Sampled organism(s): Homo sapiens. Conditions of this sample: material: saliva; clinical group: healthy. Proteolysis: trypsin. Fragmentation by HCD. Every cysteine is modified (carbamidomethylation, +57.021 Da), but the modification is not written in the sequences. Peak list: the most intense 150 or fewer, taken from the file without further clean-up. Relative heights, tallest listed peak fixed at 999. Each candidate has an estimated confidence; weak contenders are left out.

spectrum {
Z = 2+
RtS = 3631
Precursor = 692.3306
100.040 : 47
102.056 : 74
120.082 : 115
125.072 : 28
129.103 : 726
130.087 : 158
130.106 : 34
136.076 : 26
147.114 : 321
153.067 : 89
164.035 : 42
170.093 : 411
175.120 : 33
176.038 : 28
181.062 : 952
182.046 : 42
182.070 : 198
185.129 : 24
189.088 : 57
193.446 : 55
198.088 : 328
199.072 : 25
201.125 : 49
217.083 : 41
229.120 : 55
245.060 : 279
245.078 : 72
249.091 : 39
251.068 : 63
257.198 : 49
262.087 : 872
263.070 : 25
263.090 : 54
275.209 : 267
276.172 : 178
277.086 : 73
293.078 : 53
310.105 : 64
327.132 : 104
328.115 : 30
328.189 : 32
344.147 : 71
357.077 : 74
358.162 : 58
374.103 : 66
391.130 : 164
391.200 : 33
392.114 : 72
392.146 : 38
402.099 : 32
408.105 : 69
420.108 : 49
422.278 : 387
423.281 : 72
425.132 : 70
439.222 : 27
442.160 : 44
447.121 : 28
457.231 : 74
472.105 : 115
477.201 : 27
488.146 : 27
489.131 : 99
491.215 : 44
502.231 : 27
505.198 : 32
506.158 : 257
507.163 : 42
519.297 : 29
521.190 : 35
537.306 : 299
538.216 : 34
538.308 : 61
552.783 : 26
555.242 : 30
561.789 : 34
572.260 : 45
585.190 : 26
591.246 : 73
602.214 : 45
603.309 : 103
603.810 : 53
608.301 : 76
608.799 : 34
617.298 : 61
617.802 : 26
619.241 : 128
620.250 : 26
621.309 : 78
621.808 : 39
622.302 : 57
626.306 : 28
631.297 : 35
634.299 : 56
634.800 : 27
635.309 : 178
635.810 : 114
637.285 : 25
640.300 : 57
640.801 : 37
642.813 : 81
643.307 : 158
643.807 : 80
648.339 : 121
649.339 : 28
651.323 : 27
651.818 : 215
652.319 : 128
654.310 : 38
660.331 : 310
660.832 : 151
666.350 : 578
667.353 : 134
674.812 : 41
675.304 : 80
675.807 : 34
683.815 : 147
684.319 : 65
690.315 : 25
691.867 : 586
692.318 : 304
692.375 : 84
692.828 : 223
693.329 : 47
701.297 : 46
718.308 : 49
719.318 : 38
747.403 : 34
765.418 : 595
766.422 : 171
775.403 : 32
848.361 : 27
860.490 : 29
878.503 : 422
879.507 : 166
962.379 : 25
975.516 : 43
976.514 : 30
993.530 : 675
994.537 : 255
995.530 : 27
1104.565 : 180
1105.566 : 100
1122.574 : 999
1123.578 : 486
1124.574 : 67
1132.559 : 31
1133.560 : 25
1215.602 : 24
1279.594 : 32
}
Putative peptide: NM(+15.99)EDLVEDFKK
Confidence: very strong, 99%
Formula: C59H94N14O22S
Calculated monoisotopic mass: 1382.6388 Da
Bond coverage: 10 of 10
From protein: Keratin, type II cytoskeletal 3 (KRT3, P12035)
Position in protein: 278-288
Protein's organism: Homo sapiens
Measured neutral mass: 1382.647 Da
Assigned peaks:
102.056,imm E
120.082,imm F
129.103,y1-H2O
130.087,y1-NH3
130.106,y1-H2O+i
147.114,y1
198.088,b2-CH4SO
201.125,DL-CO internal
217.083,ED-CO internal
229.120,DL internal
245.060,b2-NH3
245.078,ED internal
249.091,M(+15.99)E-CO internal
257.198,y2-H2O
262.087,b2
263.090,b2+i
275.209,y2
276.172,FK internal
277.086,M(+15.99)E internal
327.132,b3-CH4SO
328.189,DLV internal
344.147,VED internal
358.162,EDL internal
374.103,b3-NH3
391.130,b3
391.200,DFK internal
392.114,M(+15.99)ED internal
392.146,EDF internal
422.278,y3
423.281,y3+i
442.160,b4-CH4SO
457.231,EDLV internal
488.146,b4-H2O
489.131,b4-NH3
491.215,VEDF internal
505.198,M(+15.99)EDL internal
506.158,b4
507.163,b4+i
519.297,y4-H2O
537.306,y4
538.308,y4+i
552.783,y9-H2O²⁺
555.242,b5-CH4SO
561.789,y9²⁺
591.246,a5
602.214,b5-NH3
603.309,y10-CH4SO²⁺
603.810,y10-CH4SO²⁺+i
619.241,b5
620.250,b5+i
626.306,y10-H2O²⁺
635.309,y10²⁺
635.810,y10²⁺+i
648.339,y5-H2O
649.339,y5-H2O+i
654.310,b6-CH4SO
660.331,prec-CH4SO²⁺
660.832,prec-CH4SO²⁺+i
666.350,y5
667.353,y5+i
683.815,prec-NH3²⁺
684.319,prec-NH3²⁺+i
690.315,a6
718.308,b6
747.403,y6-H2O
765.418,y6
766.422,y6+i
860.490,y7-H2O
878.503,y7
879.507,y7+i
962.379,b8
975.516,y8-H2O
976.514,y8-H2O+i
993.530,y8
994.537,y8+i
1104.565,y9-H2O
1105.566,y9-H2O+i
1122.574,y9
1123.578,y9+i
1124.574,y9+2i